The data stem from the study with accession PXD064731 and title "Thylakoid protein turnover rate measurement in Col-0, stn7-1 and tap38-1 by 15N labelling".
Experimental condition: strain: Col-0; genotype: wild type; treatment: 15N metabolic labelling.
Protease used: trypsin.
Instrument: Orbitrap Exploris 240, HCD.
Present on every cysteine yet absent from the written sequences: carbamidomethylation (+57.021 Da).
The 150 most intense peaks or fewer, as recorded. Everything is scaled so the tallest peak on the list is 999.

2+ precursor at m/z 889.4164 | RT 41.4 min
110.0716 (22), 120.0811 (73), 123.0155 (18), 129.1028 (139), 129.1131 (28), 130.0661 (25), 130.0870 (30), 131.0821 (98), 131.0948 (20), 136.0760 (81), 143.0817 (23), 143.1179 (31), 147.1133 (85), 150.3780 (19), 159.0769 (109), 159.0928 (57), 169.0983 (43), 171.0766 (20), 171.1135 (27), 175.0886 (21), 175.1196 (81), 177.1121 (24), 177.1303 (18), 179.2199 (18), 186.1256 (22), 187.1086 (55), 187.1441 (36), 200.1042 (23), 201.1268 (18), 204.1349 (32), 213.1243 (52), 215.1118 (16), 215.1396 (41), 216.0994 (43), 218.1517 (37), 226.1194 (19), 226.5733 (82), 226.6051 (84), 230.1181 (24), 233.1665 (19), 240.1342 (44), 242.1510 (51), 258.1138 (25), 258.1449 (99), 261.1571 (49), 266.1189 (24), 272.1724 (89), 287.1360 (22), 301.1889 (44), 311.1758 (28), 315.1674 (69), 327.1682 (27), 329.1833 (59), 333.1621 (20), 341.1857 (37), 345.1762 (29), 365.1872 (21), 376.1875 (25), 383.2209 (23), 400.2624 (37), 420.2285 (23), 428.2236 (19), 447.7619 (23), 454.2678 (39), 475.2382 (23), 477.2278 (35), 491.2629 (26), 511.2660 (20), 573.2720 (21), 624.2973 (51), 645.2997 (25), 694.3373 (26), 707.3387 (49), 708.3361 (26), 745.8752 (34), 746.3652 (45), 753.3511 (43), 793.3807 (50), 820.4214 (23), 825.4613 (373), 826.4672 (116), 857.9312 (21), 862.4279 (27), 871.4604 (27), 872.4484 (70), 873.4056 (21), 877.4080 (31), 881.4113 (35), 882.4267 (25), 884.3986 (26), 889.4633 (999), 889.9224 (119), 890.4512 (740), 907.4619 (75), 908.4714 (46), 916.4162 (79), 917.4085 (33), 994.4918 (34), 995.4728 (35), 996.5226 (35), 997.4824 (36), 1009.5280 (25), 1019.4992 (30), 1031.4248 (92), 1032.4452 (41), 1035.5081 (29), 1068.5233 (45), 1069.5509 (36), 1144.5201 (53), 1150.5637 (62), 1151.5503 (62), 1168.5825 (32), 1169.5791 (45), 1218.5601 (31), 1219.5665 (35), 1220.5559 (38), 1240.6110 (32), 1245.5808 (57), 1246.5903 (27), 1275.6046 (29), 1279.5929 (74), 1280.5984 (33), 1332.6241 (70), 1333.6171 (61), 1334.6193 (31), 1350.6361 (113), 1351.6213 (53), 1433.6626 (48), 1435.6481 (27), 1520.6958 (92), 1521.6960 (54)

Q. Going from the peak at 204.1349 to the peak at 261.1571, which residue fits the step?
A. The gap is 57.0222, which matches glycine (G), residue mass 57.0215.

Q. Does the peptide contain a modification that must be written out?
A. Negative.

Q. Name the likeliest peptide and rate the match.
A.
#1 SAVSTSTIDYEFTDGGK, 0.99

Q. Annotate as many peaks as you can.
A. y1 (147.1133), y2 (204.1349), y3 (261.1571), y4 (376.1875), y5 (477.2278), y6 (624.2973), y7 (753.3511), y8 (916.4162), y9 (1031.4248), y10 (1144.5201), y11 (1245.5808), y12 (1332.6241), y13 (1433.6626), y14 (1520.6958), b2 (159.0769), b3 (258.1449), b4 (345.1762), b9 (862.4279), y1-H2O (129.1028), y1-NH3 (130.0870), y2-H2O (186.1256), y2-NH3 (187.1086), b3-H2O (240.1342), b4-H2O (327.1682), b5-H2O (428.2236), a2 (131.0821), imm(F) (120.0811), imm(Y) (136.0760), y11+i (1246.5903), y12+i (1333.6171), y12+2i (1334.6193), y14+i (1521.6960)